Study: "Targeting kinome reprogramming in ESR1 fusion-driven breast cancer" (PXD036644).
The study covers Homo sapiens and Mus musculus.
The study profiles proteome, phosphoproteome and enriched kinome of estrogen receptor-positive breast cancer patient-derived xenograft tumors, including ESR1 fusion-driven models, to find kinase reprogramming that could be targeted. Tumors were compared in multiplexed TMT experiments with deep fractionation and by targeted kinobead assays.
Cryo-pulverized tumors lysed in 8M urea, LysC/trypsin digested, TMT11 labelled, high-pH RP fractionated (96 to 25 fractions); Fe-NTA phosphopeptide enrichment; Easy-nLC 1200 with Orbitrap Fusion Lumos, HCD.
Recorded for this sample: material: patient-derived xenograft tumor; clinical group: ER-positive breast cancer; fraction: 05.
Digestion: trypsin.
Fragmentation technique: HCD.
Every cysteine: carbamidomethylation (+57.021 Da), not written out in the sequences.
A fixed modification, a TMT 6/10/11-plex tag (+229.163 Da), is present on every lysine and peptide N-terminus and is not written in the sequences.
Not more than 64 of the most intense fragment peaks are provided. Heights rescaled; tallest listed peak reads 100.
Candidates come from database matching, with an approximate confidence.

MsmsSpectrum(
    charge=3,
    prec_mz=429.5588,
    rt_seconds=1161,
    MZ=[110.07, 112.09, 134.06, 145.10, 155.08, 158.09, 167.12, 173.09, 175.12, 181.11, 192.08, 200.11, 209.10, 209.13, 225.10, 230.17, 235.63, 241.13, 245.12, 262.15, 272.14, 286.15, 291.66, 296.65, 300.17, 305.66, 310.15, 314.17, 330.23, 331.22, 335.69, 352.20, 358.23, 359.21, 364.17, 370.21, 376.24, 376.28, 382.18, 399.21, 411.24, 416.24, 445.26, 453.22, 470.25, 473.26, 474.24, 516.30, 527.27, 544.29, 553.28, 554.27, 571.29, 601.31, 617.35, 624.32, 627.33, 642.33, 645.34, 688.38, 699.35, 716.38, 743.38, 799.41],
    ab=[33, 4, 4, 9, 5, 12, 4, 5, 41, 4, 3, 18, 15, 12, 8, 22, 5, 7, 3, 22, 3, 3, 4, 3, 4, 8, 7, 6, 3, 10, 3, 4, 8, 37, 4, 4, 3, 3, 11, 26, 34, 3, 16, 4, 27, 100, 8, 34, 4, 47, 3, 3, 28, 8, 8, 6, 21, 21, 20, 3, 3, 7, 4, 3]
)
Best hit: ENATATAHSR (99%)
Mods: only the fixed ones | Formula: C49[13C]4H88N17[15N]O19 | Calculated monoisotopic mass: 1285.6578 Da | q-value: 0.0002 | Measured neutral mass: 1285.655 Da | Stretches of unproven order: none
Ion assignments: immonium H (110.07); immonium R-NH3 (112.09); internal AT-CO (145.10); internal AT-H2O (155.08); y1-NH3 (158.09); internal AT (173.09); y1 (175.12); internal AH-CO (181.11); y3++ (200.11); internal AH (209.10); internal HS (225.10); cleaved tag (230.17); y4++ (235.63); y2-NH3 (245.12); y2 (262.15); y5++ (286.15); internal TAH (310.15); a1 (331.22); b1 (359.21); y3-NH3 (382.18); y3 (399.21); a2 (445.26); y4-NH3 (453.22); y4 (470.25); b2 (473.26); a3 (516.30); b3-NH3 (527.27); b3 (544.29); y5-H2O (553.28); y5-NH3 (554.27); y5 (571.29); a4 (617.35); y6-H2O (624.32); b4-H2O (627.33); y6 (642.33); b4 (645.34); a5 (688.38); b5-NH3 (699.35); b5 (716.38); y7 (743.38); b6-H2O (799.41)